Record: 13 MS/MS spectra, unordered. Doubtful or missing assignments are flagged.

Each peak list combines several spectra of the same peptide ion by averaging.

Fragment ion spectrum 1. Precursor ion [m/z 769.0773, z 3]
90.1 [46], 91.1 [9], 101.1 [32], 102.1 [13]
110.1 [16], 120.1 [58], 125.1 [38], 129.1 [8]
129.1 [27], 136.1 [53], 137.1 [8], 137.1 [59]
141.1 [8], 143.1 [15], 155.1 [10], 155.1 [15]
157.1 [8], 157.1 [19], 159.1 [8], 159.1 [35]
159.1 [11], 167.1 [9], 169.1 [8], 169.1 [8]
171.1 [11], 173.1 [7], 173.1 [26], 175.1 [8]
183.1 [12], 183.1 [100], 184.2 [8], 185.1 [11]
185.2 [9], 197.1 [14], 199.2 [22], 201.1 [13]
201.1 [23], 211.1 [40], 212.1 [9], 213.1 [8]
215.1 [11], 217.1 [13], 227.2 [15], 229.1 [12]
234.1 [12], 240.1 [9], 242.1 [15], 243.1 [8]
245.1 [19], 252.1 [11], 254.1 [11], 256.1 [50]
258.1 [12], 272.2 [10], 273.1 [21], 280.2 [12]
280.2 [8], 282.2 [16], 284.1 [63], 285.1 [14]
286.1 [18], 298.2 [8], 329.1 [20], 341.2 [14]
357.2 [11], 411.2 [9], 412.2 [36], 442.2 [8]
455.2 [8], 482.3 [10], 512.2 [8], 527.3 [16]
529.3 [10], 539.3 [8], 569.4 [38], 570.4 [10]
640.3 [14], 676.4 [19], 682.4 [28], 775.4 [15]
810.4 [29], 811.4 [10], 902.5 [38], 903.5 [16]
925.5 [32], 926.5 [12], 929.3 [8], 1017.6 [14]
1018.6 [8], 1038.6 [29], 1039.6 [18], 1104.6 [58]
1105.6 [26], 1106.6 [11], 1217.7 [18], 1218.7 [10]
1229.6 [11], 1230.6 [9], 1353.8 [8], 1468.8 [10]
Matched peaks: 201.1 -> b2+ | 101.1 -> b2++ | 298.2 -> b3+ | 411.2 -> b4+ | 482.3 -> b5+ | 159.1 -> y1-NH3+ | 272.2 -> y2-NH3+ | 455.2 -> y4-H2O+ | 183.1 -> b2-H2O+ | 280.2 -> b3-H2O+ | 173.1 -> a2+ | 136.1 -> Y immonium
Best hit: LSPIAEQ[Deamidated]LDK[Deamidated]ISDGYISALLR[Deamidated]
Estimated probability: 90%
Alternative assignments: none in contention
PTMs: deamidation on Q7, deamidation on K10 and citrullination on R21
Explained intensity: 17%

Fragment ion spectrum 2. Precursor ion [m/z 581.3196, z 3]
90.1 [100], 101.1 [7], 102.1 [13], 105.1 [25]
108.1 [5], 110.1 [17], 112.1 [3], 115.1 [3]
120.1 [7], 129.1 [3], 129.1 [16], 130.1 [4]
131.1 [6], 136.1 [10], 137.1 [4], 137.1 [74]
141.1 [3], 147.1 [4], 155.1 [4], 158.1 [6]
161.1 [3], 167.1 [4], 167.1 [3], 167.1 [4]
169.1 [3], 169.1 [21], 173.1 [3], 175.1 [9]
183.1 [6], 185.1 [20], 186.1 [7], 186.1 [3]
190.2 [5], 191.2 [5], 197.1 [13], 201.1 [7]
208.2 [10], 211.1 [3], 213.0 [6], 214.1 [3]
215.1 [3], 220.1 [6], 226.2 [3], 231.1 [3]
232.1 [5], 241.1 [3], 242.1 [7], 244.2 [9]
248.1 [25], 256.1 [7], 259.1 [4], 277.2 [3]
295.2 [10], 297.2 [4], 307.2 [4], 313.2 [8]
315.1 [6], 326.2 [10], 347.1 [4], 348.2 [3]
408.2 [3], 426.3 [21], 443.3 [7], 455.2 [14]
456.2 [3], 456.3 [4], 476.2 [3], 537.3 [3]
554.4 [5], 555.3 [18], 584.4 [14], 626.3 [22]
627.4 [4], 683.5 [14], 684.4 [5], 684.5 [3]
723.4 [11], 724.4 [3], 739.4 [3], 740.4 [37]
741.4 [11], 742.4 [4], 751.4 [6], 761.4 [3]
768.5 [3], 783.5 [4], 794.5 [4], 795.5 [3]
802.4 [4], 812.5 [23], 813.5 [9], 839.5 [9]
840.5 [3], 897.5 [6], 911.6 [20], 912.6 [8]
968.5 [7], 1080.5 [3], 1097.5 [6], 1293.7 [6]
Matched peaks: 191.2 -> y1+ | 244.2 -> b2+ | 315.1 -> b3+ | 443.3 -> b4+ | 768.5 -> b7+ | 897.5 -> b8+ | 173.1 -> y1-H2O+ | 226.2 -> b2-H2O+ | 297.2 -> b3-H2O+ | 426.3 -> b4-NH3+ | 101.1 -> a1+
Best hit: KV[Oxidation]AKPVEEVNAEIQR[Oxidation]
Estimated probability: 90%
Alternative assignments: none in contention
PTMs: oxidation on V2 and oxidation on R15
Explained intensity: 8%

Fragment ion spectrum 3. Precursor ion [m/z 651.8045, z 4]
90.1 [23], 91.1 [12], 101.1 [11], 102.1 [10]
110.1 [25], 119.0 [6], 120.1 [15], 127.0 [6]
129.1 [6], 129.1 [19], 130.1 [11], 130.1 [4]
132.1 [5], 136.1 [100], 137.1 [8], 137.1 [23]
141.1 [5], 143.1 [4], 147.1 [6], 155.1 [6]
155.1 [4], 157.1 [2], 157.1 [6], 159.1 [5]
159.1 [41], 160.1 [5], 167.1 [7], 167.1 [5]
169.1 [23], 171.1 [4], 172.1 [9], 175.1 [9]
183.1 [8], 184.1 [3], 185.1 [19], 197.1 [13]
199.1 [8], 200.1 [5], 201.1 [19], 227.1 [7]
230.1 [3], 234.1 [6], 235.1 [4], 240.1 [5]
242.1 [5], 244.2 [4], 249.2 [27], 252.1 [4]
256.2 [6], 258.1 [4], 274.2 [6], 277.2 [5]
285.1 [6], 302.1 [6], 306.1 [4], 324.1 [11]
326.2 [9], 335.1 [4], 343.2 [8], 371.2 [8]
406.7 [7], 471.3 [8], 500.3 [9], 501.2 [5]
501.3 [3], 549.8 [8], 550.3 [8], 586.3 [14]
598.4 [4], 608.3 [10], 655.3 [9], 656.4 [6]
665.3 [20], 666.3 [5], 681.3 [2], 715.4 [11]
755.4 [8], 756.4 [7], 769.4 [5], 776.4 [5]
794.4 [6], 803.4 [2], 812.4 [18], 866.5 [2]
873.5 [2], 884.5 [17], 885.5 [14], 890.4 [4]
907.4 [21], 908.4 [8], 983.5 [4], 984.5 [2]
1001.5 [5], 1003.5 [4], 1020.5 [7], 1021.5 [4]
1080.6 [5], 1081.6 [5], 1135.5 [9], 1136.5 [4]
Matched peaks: 175.1 -> y1+ | 598.4 -> y5+ | 655.3 -> y6+ | 500.3 -> y13+++ | 277.2 -> b2+ | 907.4 -> b8+ | 249.2 -> a2+ | 110.1 -> H immonium | 136.1 -> Y immonium | 159.1 -> W immonium | 908.4 -> b8+ M+1
Best hit: LYGN[Deamidated]LDK[Deamidated]TQ[Deamidated]ADAWDINQGHQSAR
Estimated probability: 45%
Alternative assignments: LYGN[Deamidated]LDK[Deamidated]TQADAWDINQ[Deamidated]GHQSAR (10%); LYGN[Deamidated]LDK[Deamidated]TQADAWDINQGHQSAR[Deamidated] (10%); LYGN[Deamidated]LDK[Deamidated]TQADAWDIN[Deamidated]QGHQSAR (5%)

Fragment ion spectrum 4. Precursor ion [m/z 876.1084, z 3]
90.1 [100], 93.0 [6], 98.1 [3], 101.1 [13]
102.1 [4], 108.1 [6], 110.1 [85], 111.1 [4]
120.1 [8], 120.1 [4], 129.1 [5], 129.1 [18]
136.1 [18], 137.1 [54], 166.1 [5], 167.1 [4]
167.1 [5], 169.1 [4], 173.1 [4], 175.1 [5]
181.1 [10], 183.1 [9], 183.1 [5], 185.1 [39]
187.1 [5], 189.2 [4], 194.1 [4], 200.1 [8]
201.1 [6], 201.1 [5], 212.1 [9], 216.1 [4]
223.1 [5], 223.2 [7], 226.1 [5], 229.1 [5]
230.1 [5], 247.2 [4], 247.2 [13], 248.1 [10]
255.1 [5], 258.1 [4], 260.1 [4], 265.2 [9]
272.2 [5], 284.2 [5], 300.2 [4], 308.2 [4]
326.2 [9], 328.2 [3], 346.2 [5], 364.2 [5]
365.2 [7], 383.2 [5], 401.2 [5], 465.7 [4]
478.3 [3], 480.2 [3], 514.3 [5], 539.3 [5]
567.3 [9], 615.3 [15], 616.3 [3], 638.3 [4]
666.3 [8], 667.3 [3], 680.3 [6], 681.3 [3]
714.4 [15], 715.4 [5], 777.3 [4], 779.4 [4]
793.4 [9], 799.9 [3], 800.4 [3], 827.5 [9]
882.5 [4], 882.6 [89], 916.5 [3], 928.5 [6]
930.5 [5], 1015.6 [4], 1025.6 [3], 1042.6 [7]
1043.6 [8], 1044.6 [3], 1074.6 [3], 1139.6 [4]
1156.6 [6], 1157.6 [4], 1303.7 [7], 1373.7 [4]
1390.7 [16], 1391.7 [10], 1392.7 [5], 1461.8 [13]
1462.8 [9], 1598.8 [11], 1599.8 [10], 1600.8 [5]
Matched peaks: 175.1 -> y1+ | 258.1 -> b2+ | 666.3 -> b13++ | 272.2 -> y2-H2O+ | 800.4 -> y7-NH3+ | 1015.6 -> y9-H2O+ | 1156.6 -> b11-NH3+ | 1461.8 -> b14-NH3+ | 230.1 -> a2+ | 110.1 -> H immonium | 120.1 -> F immonium | 1157.6 -> b11-NH3+ M+1 | 1462.8 -> b14-NH3+ M+1
Best hit: K[Deamidated]QVSDGVAHIHASFN[Deamidated]N[Deamidated]TIVTITDR
Estimated probability: 25%
Alternative assignments: K[Deamidated]QVSDGVAHIHASFN[Deamidated]NTIVTITDR[Deamidated] (10%)

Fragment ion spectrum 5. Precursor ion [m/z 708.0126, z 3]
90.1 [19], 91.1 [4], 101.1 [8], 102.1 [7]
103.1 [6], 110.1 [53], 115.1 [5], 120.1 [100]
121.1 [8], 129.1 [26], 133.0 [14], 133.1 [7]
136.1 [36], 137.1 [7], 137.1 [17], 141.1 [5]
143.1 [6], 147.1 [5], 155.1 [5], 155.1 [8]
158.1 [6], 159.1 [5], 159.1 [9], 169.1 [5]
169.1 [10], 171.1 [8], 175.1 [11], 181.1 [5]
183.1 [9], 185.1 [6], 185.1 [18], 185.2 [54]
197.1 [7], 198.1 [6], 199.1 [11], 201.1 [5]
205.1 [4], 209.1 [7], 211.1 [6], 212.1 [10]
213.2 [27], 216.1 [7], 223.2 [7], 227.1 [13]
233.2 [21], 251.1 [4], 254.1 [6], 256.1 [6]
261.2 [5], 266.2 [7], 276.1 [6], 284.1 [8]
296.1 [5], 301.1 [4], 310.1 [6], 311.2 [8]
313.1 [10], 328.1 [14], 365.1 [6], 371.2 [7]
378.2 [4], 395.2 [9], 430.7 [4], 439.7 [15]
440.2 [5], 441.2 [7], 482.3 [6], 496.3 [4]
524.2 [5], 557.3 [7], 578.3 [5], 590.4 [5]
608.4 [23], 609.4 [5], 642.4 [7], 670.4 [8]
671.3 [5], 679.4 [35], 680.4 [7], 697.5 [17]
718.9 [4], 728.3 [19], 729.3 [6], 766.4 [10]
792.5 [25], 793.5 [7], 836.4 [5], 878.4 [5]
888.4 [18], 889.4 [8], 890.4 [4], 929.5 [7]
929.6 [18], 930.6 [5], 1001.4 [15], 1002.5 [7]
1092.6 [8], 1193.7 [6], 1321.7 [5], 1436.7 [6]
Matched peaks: 223.2 -> y1+ | 670.4 -> y18+++ | 213.2 -> b2+ | 205.1 -> y1-H2O+ | 728.3 -> y13-H2O++ | 185.2 -> a2+ | 110.1 -> H immonium | 136.1 -> Y immonium
Best hit: IVVDC[Trioxidation]ANGATYHIAPNVLR[Trioxidation]
Estimated probability: 90%
Alternative assignments: none in contention
PTMs: trioxidation on C5 and trioxidation on R19
Explained intensity: 19%

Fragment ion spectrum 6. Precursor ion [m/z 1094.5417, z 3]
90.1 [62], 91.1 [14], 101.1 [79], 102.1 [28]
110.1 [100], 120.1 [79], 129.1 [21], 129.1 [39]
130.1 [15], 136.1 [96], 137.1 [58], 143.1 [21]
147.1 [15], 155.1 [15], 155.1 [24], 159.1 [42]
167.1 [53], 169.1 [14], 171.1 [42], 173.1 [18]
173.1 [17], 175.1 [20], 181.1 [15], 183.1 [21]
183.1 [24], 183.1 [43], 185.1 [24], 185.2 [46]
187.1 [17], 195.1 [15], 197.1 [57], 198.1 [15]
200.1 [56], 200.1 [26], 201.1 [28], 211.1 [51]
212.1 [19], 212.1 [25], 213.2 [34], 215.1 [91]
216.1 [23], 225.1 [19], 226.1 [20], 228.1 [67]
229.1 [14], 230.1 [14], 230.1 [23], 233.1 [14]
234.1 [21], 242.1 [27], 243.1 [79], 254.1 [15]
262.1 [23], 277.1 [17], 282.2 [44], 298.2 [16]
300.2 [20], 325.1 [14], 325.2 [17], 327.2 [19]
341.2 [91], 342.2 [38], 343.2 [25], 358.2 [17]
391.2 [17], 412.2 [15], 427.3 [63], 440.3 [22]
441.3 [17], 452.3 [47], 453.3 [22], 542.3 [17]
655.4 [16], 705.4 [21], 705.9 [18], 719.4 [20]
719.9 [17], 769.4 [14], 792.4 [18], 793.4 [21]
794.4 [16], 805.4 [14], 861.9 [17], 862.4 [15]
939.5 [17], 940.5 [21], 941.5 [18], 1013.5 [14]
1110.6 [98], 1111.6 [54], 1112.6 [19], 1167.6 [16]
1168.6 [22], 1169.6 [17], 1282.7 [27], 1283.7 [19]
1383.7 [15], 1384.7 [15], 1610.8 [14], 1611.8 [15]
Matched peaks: 243.1 -> b2+ | 805.4 -> b14++ | 200.1 -> y1-H2O+ | 225.1 -> b2-H2O+ | 215.1 -> a2+ | 110.1 -> H immonium | 136.1 -> Y immonium
Best hit: ELLT[Carbamyl]QM[Oxidation]GHLYGHVADELATPSSAILDIER[Carbamyl]
Estimated probability: 60%
Alternative assignments: none in contention

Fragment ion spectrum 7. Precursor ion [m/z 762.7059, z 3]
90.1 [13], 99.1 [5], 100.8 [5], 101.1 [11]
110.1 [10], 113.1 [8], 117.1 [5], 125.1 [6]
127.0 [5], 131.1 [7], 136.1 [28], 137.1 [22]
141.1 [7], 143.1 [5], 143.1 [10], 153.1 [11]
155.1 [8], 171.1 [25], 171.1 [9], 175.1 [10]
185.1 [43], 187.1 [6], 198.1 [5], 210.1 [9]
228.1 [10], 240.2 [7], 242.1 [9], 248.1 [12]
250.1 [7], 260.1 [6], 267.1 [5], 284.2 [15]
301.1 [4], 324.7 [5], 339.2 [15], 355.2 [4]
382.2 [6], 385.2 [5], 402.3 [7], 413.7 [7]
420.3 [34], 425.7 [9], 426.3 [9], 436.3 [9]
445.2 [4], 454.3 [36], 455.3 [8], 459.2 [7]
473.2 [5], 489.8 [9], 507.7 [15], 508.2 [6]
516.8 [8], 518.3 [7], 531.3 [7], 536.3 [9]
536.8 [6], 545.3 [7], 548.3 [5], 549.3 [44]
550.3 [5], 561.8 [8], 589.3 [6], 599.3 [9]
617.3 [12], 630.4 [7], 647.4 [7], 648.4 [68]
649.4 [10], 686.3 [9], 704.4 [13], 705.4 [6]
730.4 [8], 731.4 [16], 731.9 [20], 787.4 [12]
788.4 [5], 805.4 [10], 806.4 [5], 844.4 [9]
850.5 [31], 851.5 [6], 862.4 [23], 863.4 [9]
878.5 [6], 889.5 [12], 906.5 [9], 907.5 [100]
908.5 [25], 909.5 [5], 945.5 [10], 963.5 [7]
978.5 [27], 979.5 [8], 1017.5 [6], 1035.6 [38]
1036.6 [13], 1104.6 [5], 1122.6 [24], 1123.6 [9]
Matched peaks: 459.2 -> y3+ | 889.5 -> y7+ | 1017.5 -> y9+ | 907.5 -> y17++ | 171.1 -> b2+ | 978.5 -> b19++ | 153.1 -> b2-H2O+ | 454.3 -> b4-H2O+ | 143.1 -> a2+ | 455.3 -> b4-H2O+ M+1
Best hit: VAM[Carbamidomethyl]LSY[Carbamidomethyl]STGTSGAGSDVEKVR[Carbamidomethyl]
Estimated probability: 85%
Alternative assignments: none in contention
PTMs: carbamidomethylation on M3, carbamidomethylation on Y6 and carbamidomethylation on R21
Explained intensity: 19%

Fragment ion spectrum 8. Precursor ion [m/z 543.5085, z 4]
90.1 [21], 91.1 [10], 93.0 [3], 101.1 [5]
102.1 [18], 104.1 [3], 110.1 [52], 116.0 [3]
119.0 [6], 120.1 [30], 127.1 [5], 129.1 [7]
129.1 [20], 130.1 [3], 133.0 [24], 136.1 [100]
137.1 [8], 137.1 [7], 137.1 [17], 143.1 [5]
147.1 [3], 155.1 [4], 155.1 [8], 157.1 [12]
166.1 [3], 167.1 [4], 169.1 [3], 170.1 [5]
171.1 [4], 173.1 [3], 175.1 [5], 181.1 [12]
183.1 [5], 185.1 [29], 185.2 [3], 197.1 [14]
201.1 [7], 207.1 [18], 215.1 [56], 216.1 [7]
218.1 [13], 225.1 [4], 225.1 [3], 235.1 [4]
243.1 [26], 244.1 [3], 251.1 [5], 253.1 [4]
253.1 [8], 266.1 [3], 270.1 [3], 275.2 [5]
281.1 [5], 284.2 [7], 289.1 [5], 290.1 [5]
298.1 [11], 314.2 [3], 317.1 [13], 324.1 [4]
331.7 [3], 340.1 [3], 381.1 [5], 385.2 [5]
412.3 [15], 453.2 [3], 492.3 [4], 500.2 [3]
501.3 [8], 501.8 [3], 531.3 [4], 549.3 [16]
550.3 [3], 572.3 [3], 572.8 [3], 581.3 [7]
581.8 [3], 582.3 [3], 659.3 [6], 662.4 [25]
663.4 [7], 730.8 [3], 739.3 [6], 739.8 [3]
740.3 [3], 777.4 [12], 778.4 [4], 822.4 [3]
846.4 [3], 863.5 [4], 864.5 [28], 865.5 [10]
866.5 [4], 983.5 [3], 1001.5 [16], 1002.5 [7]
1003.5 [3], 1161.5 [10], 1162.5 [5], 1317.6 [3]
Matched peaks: 243.1 -> b2+ | 863.5 -> y6-H2O+ | 225.1 -> b2-H2O+ | 572.3 -> b5-H2O+ | 215.1 -> a2+ | 864.5 -> y6-NH3+ or y13-NH3++ | 110.1 -> H immonium | 136.1 -> Y immonium
Best hit: IEIAYC[Carbamidomethyl]GVC[Carbamidomethyl]HSDIH[Carbamidomethyl]QVR[Carbamidomethyl]
Estimated probability: 35%
Alternative assignments: IEIAYC[Carbamidomethyl]GVC[Carbamidomethyl]H[Carbamidomethyl]SDIHQVR[Carbamidomethyl] (20%); IEIAYC[Carbamidomethyl]GVC[Carbamidomethyl]HSD[Carbamidomethyl]IHQVR[Carbamidomethyl] (10%)

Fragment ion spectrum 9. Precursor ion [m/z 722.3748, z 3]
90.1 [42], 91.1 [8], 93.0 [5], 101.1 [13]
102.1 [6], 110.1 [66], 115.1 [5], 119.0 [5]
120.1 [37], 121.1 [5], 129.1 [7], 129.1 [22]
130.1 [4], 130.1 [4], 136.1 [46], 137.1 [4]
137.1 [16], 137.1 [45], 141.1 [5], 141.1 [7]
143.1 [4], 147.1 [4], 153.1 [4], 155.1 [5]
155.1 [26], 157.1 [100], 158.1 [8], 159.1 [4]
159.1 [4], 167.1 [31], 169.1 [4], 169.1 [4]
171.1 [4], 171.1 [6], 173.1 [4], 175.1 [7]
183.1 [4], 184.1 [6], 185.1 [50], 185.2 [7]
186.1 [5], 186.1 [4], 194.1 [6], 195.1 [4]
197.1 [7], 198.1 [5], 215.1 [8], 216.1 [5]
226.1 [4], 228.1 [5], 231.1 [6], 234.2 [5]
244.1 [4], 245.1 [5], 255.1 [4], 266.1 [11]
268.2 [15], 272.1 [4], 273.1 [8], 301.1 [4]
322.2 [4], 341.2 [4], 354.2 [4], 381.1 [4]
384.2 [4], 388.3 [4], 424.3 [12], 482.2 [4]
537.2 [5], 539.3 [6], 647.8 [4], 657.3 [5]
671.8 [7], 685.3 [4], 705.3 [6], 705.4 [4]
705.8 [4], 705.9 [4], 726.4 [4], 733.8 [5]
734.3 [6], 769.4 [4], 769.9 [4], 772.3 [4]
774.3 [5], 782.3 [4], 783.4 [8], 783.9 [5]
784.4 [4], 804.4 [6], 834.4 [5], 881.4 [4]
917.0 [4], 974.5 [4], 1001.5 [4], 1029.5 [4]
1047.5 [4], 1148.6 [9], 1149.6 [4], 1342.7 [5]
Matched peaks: 147.1 -> y1+ | 185.1 -> b2+ | 774.3 -> b9+ | 129.1 -> y1-H2O+ | 167.1 -> b2-H2O+ | 157.1 -> a2+ | 266.1 -> b3-H2O+ or y5++ | 110.1 -> H immonium | 120.1 -> F immonium
Best hit: AIVGSGAFAHSS[Carbamidomethyl]GIH[Carbamidomethyl]QDGVLK
Estimated probability: 50%
Alternative assignments: AIVGSGAFAHSS[Carbamidomethyl]GIHQD[Carbamidomethyl]GVLK (20%); AIVGSGAFAH[Carbamidomethyl]SS[Carbamidomethyl]GIHQDGVLK (15%)

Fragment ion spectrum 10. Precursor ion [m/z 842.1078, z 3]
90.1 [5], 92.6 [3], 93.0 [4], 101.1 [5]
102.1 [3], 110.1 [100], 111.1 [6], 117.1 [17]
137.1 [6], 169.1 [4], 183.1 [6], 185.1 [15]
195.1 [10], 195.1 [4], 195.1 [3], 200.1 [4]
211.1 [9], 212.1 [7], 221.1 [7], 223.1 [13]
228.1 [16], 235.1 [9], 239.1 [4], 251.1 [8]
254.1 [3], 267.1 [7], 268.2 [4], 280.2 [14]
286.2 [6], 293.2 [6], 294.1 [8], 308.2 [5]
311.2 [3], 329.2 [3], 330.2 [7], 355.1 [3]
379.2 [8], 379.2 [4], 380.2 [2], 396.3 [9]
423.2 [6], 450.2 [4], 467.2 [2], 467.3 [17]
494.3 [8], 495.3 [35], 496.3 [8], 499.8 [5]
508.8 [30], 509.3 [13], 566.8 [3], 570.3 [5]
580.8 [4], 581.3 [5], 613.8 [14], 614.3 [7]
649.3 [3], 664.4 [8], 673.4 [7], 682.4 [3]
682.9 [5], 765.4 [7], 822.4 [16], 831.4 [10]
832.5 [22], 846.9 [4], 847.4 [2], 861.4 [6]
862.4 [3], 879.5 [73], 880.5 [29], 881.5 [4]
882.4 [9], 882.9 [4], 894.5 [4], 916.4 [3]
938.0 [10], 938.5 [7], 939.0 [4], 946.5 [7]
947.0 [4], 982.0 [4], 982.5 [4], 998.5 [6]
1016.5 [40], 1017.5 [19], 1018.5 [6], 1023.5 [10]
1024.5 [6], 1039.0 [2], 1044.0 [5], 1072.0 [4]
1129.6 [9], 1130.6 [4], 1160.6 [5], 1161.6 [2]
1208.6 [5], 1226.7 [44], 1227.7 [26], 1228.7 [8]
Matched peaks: 581.3 -> y11++ | 228.1 -> b2+ | 1129.6 -> b10+ | 682.4 -> b12++ | 211.1 -> b2-NH3+ | 982.5 -> b9-H2O+ | 509.3 -> y4-NH3+ or y14+++ | 110.1 -> H immonium | 1130.6 -> b10+ M+1
Best hit: VQM[Oxidation]LA[Trimethyl]QAAEEHPLHGGTGIAHTR[Trimethyl]
Estimated probability: 60%
Alternative assignments: none in contention

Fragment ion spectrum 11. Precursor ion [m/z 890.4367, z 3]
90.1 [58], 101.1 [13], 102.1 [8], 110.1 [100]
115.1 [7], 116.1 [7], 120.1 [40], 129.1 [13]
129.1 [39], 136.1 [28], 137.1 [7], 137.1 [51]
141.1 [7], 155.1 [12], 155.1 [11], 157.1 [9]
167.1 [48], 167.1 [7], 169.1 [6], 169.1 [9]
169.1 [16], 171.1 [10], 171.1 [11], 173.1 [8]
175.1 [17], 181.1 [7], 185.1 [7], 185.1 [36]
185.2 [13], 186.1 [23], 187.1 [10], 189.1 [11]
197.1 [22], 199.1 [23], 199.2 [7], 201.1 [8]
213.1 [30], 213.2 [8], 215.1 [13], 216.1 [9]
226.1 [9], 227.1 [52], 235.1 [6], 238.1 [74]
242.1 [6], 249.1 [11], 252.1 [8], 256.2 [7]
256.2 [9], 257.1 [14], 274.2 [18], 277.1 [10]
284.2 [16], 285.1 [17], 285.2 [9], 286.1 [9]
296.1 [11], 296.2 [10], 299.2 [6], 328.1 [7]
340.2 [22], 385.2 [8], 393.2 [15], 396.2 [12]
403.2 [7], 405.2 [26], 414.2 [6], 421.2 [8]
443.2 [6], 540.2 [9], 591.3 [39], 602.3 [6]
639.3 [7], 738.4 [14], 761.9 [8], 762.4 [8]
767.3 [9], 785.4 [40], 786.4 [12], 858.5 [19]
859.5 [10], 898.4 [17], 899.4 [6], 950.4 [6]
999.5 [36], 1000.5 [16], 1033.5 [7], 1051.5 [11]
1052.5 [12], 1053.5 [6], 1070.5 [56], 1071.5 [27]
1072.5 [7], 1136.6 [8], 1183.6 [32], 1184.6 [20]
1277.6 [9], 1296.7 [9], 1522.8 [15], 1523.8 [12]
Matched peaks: no ion series assigned
Best hit: no peptide assigned

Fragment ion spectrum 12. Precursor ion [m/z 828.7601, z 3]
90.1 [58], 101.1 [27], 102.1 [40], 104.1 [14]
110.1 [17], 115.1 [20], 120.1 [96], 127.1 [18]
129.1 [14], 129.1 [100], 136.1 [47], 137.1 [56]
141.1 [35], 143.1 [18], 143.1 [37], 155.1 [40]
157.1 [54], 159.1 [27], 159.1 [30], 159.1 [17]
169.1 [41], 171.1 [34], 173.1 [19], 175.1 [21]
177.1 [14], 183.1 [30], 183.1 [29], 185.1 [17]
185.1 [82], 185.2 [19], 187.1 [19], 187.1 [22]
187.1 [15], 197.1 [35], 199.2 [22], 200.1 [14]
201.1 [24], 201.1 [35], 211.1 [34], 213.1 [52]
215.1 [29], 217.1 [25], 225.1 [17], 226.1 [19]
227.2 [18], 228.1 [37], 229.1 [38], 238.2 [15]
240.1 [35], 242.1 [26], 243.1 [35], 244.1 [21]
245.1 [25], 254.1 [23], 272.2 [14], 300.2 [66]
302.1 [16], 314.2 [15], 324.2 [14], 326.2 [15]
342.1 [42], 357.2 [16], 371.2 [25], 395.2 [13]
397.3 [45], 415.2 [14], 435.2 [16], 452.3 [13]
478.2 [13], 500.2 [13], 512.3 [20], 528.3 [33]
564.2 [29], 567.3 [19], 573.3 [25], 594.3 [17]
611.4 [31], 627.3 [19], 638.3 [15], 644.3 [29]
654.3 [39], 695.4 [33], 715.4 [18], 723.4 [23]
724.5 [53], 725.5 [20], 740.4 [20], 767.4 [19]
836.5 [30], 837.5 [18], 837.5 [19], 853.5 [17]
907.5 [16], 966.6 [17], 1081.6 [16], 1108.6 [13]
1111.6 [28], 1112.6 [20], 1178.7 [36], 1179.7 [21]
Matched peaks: 715.4 -> y6+ | 229.1 -> b2+ | 342.1 -> b3+ | 159.1 -> y1-NH3+ | 272.2 -> y2-NH3+ | 211.1 -> b2-H2O+ | 324.2 -> b3-H2O+ | 907.5 -> b9-H2O+ | 201.1 -> a2+ | 314.2 -> a3+ | 371.2 -> y3-NH3+ or a4+ | 120.1 -> F immonium
Best hit: LN[Deamidated]IGNPAPFGFDAPDEILVDVIR[Deamidated]
Estimated probability: 45%
Alternative assignments: LNIGN[Deamidated]PAPFGFDAPDEILVDVIR[Deamidated] (35%)

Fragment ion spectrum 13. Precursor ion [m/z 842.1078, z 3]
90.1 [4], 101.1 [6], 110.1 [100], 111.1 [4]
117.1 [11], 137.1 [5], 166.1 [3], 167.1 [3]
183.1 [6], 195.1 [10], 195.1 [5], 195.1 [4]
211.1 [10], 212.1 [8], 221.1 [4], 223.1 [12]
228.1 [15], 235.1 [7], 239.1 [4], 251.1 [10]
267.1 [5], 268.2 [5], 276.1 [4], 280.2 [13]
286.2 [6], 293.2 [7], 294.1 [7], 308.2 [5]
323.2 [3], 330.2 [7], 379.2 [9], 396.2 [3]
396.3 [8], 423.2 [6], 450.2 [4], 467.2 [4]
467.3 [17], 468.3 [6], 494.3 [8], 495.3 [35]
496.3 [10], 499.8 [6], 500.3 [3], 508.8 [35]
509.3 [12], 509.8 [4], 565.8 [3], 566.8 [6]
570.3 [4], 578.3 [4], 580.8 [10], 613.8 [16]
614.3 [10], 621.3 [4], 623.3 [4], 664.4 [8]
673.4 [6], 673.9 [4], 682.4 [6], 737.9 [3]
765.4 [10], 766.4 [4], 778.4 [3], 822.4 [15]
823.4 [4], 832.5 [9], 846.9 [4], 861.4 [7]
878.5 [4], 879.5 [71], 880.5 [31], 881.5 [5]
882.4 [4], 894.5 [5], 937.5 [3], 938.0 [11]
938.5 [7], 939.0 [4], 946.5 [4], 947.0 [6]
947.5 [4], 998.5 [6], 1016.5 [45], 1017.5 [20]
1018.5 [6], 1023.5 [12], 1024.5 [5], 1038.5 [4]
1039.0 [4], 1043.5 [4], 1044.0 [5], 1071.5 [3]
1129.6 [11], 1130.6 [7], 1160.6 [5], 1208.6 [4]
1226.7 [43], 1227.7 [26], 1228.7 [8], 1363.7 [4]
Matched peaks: 228.1 -> b2+ | 280.2 -> b5++ | 1129.6 -> b10+ | 1363.7 -> b12+ | 682.4 -> b12++ | 211.1 -> b2-NH3+ | 509.3 -> y4-NH3+ or y14+++ | 110.1 -> H immonium | 1130.6 -> b10+ M+1
Best hit: VQM[Oxidation]LAQA[Trimethyl]AEEHPLHGGTGIAHTR[Trimethyl]
Estimated probability: 60%
Alternative assignments: none in contention

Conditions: The sample comes from Escherichia coli. Fragmentation was carried out by HCD. MS2 resolution: low (0.5 m/z tolerance).